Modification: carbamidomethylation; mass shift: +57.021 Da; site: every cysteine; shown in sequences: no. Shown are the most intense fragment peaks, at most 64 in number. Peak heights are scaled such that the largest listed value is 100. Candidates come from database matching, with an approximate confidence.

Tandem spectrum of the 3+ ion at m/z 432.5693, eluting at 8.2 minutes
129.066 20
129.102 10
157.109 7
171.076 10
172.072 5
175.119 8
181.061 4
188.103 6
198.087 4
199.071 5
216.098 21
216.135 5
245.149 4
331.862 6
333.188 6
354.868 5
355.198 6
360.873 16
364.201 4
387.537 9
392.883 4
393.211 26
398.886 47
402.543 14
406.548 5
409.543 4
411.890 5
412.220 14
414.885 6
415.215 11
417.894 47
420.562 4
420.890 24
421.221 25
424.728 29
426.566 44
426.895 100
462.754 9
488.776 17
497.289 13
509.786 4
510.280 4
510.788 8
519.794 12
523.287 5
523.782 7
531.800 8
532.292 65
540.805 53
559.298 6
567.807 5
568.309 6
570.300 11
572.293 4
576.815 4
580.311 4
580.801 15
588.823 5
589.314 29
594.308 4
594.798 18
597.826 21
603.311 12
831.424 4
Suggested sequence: TNSKGYRRGTR - 0.99
Formula: C52H90N22O17 | Bonds covered: 6 of 10 | Organism: Trichoplusia ni | Stretches of unproven order: K4-R7, G9-T10
Explained peaks:
129.066 20 unassigned
129.102 10 unassigned
157.109 7 y1-H2O
171.076 10 unassigned
172.072 5 unassigned
175.119 8 y1
181.061 4 unassigned
188.103 6 a2
198.087 4 b2-H2O
199.071 5 b2-NH3
216.098 21 b2
216.135 5 internal SK
245.149 4 y4²⁺
331.862 6 y8³⁺
333.188 6 y3
354.868 5 unassigned
355.198 6 unassigned
360.873 16 y9³⁺
364.201 4 unassigned
387.537 9 unassigned
392.883 4 unassigned
393.211 26 unassigned
398.886 47 y10³⁺
402.543 14 unassigned
406.548 5 unassigned
409.543 4 unassigned
411.890 5 unassigned
412.220 14 unassigned
414.885 6 unassigned
415.215 11 unassigned
417.894 47 unassigned
420.562 4 unassigned
420.890 24 unassigned
421.221 25 unassigned
424.728 29 y7-NH3²⁺
426.566 44 parent-H2O³⁺
426.895 100 parent-NH3³⁺
462.754 9 unassigned
488.776 17 y8-NH3²⁺
497.289 13 y8²⁺
509.786 4 unassigned
510.280 4 unassigned
510.788 8 unassigned
519.794 12 unassigned
523.287 5 unassigned
523.782 7 unassigned
531.800 8 y9-H2O²⁺
532.292 65 y9-NH3²⁺
540.805 53 y9²⁺
559.298 6 unassigned
567.807 5 unassigned
568.309 6 unassigned
570.300 11 unassigned
572.293 4 unassigned
576.815 4 unassigned
580.311 4 unassigned
580.801 15 unassigned
588.823 5 y10-H2O²⁺
589.314 29 y10-NH3²⁺
594.308 4 unassigned
594.798 18 unassigned
597.826 21 y10²⁺
603.311 12 unassigned
831.424 4 unassigned

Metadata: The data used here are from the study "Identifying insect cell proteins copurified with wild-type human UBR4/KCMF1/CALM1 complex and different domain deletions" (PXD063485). Sample origin: Trichoplusia ni. Sample conditions: strain: High Five cells; material: purified recombinant human UBR4/KCMF1/CALM1 complex with copurified insect proteins; extract: HisTrap affinity and size-exclusion purification. Proteins were subjected to digestion with Asp-N. The measurements used Orbitrap Exploris 480 as the mass spectrometer and HCD for fragmentation.